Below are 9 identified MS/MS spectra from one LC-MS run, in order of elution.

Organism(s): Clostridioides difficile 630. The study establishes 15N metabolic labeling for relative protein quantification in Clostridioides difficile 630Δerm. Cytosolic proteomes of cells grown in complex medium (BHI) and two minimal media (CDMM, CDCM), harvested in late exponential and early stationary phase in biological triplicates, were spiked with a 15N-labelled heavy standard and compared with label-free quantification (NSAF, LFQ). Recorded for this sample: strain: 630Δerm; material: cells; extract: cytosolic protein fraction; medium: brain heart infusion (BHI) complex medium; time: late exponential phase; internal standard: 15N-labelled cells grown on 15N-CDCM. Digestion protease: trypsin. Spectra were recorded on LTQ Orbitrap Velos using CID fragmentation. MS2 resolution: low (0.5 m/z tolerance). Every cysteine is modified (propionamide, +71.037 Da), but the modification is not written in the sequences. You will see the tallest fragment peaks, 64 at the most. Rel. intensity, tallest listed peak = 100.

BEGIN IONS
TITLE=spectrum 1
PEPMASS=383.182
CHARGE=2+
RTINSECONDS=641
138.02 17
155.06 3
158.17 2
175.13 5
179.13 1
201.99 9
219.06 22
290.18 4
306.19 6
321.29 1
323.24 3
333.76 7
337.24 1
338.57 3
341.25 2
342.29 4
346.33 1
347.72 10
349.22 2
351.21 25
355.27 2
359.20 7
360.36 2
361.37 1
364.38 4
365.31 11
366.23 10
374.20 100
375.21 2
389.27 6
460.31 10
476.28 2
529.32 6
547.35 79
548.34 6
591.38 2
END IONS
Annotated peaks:
m/z 175.13: y1 +R
m/z 290.18: y2 +D
m/z 389.27: y3 +V
m/z 460.31: y4 +A
m/z 547.35: y5 +S
m/z 347.72: y6++ +M[+15.9949]
m/z 219.06: b2 +AM[+15.9949]
m/z 306.19: b3 +S
m/z 476.28: b5 +AV
m/z 529.32: y5-H2O
m/z 359.20: b4-H2O
m/z 374.20: parent-H2O++
m/z 360.36: b4-H2O isotope
m/z 548.34: y5 isotope
First choice: AM[+15.9949]SAVDR (almost certain, 99%)
Backbone bonds with an ion: 6 of 6
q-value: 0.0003

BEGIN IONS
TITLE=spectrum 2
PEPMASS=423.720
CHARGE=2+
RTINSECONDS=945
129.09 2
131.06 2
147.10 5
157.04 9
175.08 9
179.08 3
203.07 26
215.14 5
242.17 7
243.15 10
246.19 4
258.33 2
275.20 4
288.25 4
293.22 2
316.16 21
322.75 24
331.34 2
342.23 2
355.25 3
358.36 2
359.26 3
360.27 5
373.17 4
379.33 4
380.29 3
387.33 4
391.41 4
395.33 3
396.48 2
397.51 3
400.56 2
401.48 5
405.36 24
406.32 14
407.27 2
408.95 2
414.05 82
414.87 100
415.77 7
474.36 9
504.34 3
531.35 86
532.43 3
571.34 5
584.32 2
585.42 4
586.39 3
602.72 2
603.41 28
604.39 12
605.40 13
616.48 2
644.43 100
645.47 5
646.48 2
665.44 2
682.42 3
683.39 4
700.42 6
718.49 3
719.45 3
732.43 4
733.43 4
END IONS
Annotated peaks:
m/z 147.10: y1 +K
m/z 246.19: y2 +V
m/z 360.27: y3 +N
m/z 474.36: y4 +N
m/z 531.35: y5 +G
m/z 644.43: y6 +L
m/z 322.75: y6++
m/z 203.07: b2 +SD
m/z 316.16: b3 +L
m/z 373.17: b4 +G
m/z 700.42: b7 +NNV
m/z 342.23: y3-H2O
m/z 355.25: b4-H2O
m/z 584.32: b6-NH3
m/z 682.42: b7-H2O
m/z 683.39: b7-NH3
m/z 175.08: a2
m/z 288.25: a3
m/z 414.87: parent-H2O++
m/z 532.43: y5 isotope
m/z 645.47: y6 isotope
First choice: SDLGNNVK (almost certain, 99%)
Backbone bonds with an ion: 6 of 7
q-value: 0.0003

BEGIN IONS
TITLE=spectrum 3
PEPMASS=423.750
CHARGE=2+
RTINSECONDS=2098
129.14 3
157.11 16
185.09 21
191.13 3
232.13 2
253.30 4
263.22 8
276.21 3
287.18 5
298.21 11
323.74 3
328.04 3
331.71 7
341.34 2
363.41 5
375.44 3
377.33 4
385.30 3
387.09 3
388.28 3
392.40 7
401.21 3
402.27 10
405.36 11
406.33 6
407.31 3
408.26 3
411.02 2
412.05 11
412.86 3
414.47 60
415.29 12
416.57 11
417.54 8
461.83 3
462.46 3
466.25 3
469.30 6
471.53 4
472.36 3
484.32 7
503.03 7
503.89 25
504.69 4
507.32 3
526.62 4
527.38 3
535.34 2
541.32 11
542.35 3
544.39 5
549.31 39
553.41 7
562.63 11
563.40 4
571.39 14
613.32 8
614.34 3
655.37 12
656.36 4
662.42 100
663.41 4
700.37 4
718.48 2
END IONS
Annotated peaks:
m/z 549.31: y5
m/z 662.42: y6 +I
m/z 185.09: b2 +AL
m/z 298.21: b3 +I
m/z 385.30: b4 +S
m/z 484.32: b5 +V
m/z 700.37: b7 +TD
m/z 129.14: y1-H2O
m/z 466.25: b5-H2O
m/z 157.11: a2
m/z 414.47: parent-H2O++
m/z 663.41: y6 isotope
First choice: ALISVTDK (almost certain, 99%)
Backbone bonds with an ion: 5 of 7
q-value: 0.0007

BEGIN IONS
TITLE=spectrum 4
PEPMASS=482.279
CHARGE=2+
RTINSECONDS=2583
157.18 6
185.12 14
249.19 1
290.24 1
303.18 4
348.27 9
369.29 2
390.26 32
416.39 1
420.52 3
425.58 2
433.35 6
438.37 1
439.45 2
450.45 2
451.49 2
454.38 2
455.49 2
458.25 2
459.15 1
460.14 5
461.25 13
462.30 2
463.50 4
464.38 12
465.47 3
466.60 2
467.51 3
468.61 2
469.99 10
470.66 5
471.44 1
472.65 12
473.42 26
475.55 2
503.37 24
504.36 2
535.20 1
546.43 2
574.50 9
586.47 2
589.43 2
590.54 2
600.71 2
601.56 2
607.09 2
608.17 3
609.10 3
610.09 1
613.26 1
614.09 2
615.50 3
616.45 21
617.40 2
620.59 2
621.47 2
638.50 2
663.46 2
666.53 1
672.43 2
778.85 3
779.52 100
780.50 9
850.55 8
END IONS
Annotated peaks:
m/z 390.26: y3 +NEK
m/z 503.37: y4 +L
m/z 616.45: y5 +I
m/z 779.52: y6 +Y
m/z 850.55: y7 +A
m/z 185.12: b2 +LA
m/z 348.27: b3 +Y
m/z 461.25: b4 +I
m/z 574.50: b5 +L
m/z 157.18: a2
m/z 433.35: a4
m/z 473.42: parent-H2O++
m/z 462.30: b4 isotope
m/z 504.36: y4 isotope
m/z 617.40: y5 isotope
m/z 780.50: y6 isotope
First choice: LAYILNEK (almost certain, 99%)
Backbone bonds with an ion: 5 of 7
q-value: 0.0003

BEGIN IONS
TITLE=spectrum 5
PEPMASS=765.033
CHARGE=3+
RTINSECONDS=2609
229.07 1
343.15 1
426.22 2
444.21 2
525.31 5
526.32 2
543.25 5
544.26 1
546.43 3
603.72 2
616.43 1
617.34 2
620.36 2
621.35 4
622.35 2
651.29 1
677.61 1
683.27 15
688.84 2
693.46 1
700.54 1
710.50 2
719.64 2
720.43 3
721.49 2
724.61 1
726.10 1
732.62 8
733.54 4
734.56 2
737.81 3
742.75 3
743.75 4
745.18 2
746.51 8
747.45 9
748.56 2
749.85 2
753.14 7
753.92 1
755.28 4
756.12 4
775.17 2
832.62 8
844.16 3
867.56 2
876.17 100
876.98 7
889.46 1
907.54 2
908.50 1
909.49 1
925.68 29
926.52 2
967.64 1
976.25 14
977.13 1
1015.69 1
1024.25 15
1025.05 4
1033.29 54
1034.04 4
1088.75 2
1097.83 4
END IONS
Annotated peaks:
m/z 546.43: y9++
m/z 710.50: y12++ +NVD
m/z 775.17: y13++ +E
m/z 832.62: y14++ +D
m/z 876.17: y15++ +S
m/z 925.68: y16++ +V
m/z 976.25: y17++ +T
m/z 1033.29: y18++ +N
m/z 1097.83: y19++ +E
m/z 444.21: b4
m/z 543.25: b5 +V
m/z 1024.25: y18-H2O++
m/z 683.27: y18-H2O+++
m/z 426.22: b4-H2O
m/z 525.31: b5-H2O
m/z 544.26: b5 isotope
First choice: VENTVSDENVDAKLQEM[+15.9949]VEK (almost certain, 99%)
Backbone bonds with an ion: 9 of 19
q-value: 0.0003

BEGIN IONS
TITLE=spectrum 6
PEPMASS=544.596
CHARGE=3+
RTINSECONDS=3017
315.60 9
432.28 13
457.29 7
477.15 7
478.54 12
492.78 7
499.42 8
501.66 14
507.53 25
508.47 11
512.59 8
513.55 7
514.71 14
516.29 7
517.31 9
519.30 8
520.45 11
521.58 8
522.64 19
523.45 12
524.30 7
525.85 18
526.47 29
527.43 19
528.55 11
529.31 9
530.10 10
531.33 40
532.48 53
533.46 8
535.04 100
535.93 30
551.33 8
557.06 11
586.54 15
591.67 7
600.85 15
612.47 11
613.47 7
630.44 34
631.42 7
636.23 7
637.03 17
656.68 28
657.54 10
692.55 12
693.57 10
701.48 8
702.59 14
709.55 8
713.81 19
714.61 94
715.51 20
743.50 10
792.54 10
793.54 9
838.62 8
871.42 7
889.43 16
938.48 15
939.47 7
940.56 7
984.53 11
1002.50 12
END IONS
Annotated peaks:
m/z 432.28: y3 +EQR
m/z 531.33: y4 +V
m/z 630.44: y5 +V
m/z 743.50: y6 +I
m/z 637.03: y11++
m/z 701.48: y12++ +E
m/z 889.43: b8
m/z 1002.50: b9 +I
m/z 551.33: b10++ +V
m/z 600.85: b11++ +V
m/z 871.42: b8-H2O
m/z 492.78: b9-H2O++
m/z 631.42: y5 isotope
First choice: ETEDEDGLIVVEQR (almost certain, 99%)
Backbone bonds with an ion: 6 of 13
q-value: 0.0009

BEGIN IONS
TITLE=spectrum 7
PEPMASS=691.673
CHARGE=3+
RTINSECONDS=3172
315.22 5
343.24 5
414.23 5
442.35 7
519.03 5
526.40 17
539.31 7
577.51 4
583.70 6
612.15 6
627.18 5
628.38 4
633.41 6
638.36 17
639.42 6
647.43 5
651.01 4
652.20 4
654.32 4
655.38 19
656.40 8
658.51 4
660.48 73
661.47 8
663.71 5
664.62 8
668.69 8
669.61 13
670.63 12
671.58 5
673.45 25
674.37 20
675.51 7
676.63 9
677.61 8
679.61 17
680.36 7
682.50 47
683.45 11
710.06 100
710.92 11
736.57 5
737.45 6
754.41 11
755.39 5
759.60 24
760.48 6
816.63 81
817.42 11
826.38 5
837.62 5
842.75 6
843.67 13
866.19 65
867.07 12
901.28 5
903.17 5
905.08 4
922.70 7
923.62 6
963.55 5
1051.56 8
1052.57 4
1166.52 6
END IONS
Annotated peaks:
m/z 660.48: y11++
m/z 710.06: y12++ +V
m/z 759.60: y13++ +V
m/z 816.63: y14++ +N
m/z 866.19: y15++ +V
m/z 343.24: b4
m/z 442.35: b5 +V
m/z 655.38: b7 +NV
m/z 754.41: b8 +V
m/z 638.36: b7-NH3
m/z 737.45: b8-NH3
m/z 639.42: b7-NH3 isotope
m/z 656.40: b7 isotope
m/z 755.39: b8 isotope
First choice: GGDIVNVVPADVHM[+15.9949]ESYVR (almost certain, 99%)
Backbone bonds with an ion: 5 of 18
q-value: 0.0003

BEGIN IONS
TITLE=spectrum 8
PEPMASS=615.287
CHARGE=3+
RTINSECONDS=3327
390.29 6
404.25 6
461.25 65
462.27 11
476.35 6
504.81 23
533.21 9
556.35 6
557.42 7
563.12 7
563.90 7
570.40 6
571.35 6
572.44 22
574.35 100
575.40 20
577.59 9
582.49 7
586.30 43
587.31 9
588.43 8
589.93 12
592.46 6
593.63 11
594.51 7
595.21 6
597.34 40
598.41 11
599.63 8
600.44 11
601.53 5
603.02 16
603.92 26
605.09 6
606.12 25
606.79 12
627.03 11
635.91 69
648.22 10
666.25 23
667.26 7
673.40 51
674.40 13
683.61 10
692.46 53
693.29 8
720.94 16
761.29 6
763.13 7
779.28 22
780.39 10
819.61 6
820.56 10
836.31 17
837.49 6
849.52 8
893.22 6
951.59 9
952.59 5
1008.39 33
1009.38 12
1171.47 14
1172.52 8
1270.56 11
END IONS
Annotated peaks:
m/z 404.25: y3 +QEK
m/z 461.25: y4 +G
m/z 574.35: y5 +I
m/z 673.40: y6 +V
m/z 836.31: y7 +Y
m/z 951.59: y8 +D
m/z 476.35: y8++
m/z 533.21: y9++ +N
m/z 589.93: y10++ +L
m/z 666.25: b5
m/z 779.28: b6 +L
m/z 1008.39: b8 +ND
m/z 504.81: b8++
m/z 1171.47: b9 +Y
m/z 586.30: b9++
m/z 1270.56: b10 +V
m/z 635.91: b10++
m/z 692.46: b11++ +I
m/z 720.94: b12++ +G
m/z 556.35: y5-H2O
m/z 648.22: b5-H2O
m/z 761.29: b6-H2O
m/z 462.27: y4 isotope
m/z 575.40: y5 isotope
m/z 667.26: b5 isotope
m/z 674.40: y6 isotope
m/z 780.39: b6 isotope
m/z 837.49: y7 isotope
m/z 952.59: y8 isotope
m/z 1009.38: b8 isotope
m/z 1172.52: b9 isotope
First choice: EM[+15.9949]M[+15.9949]EILNDYVIGQEK (almost certain, 99%)
Backbone bonds with an ion: 8 of 14
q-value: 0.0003

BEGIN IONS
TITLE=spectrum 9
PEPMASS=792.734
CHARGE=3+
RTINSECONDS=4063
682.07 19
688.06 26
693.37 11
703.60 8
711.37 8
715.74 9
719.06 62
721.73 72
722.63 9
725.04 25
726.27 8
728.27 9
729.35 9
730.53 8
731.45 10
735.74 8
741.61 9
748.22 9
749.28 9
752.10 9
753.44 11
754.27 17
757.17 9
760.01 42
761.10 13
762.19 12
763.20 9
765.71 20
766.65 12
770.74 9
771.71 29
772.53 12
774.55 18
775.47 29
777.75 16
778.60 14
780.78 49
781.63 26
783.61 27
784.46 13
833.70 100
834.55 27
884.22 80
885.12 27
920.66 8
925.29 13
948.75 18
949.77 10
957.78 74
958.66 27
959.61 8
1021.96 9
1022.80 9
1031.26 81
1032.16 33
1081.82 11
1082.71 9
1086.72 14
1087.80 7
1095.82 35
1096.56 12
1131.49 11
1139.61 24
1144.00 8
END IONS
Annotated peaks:
m/z 703.60: y6
m/z 833.70: y15++
m/z 884.22: y16++ +T
m/z 957.78: y17++ +M[+15.9949]
m/z 1031.26: y18++ +F
m/z 1095.82: y19++ +E
m/z 760.01: y20+++ +S
m/z 711.37: b6
m/z 780.78: b14++
m/z 735.74: b13-H2O++
First choice: VSEFM[+15.9949]TPMSSIVYANKDVTLK (highly likely, 90%)
Backbone bonds with an ion: 8 of 20
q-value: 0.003